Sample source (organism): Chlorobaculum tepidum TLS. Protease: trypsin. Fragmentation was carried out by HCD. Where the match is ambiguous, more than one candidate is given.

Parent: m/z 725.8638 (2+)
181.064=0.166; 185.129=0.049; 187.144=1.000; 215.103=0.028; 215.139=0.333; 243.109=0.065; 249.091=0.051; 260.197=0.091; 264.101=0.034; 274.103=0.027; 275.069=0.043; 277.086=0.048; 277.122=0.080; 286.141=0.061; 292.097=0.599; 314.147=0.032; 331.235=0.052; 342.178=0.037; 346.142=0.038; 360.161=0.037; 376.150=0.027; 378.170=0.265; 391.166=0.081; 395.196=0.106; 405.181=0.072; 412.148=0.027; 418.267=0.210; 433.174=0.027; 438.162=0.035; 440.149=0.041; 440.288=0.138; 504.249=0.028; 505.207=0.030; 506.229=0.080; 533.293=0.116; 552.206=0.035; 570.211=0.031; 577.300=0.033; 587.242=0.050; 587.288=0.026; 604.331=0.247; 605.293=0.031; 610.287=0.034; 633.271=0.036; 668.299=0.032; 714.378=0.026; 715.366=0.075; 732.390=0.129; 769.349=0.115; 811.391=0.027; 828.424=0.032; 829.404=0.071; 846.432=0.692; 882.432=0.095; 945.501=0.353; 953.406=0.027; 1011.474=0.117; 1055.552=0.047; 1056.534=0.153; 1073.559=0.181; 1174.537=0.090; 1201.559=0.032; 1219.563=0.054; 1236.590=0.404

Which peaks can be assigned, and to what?
185.129 is internal-AL, 187.144 is a2+, 215.139 is b2+, 243.109 is internal-NQ, 260.197 is y2+, 264.101 is internal-M[+31.9898]Q-CO, 274.103 is internal-ADS, 277.122 is internal-LM[+31.9898], 292.097 is internal-M[+31.9898]Q, 314.147 is internal-NQA, 331.235 is y3+, 342.178 is internal-QVN, 360.161 is b3-H2O+, 378.170 is b3+, 391.166 is internal-M[+31.9898]QV, 405.181 is internal-LM[+31.9898]Q, 418.267 is y4+, 504.249 is internal-LM[+31.9898]QV, 505.207 is internal-M[+31.9898]QVN, 506.229 is b4+, 533.293 is y5+, 577.300 is a5+, 587.288 is b5-H2O+, 604.331 is y6+, 605.293 is b5+, 610.287 is y11-NH3++, 714.378 is y7-H2O+, 715.366 is y7-NH3+, 732.390 is y7+, 828.424 is y8-H2O+, 829.404 is y8-NH3+, 846.432 is y8+, 945.501 is y9+, 1055.552 is y10-H2O+, 1056.534 is y10-NH3+, 1073.559 is y10+, 1219.563 is y11-NH3+, 1236.590 is y11+

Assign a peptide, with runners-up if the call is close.
1. TLM[+31.9898]QVNQADSALK (probable)

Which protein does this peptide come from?
Large ribosomal subunit protein bL21 (rplU, Q8KCB8), residues 37 to 49.

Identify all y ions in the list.
y2, y3, y4, y5, y6, y7, y8, y9, y10 and y11.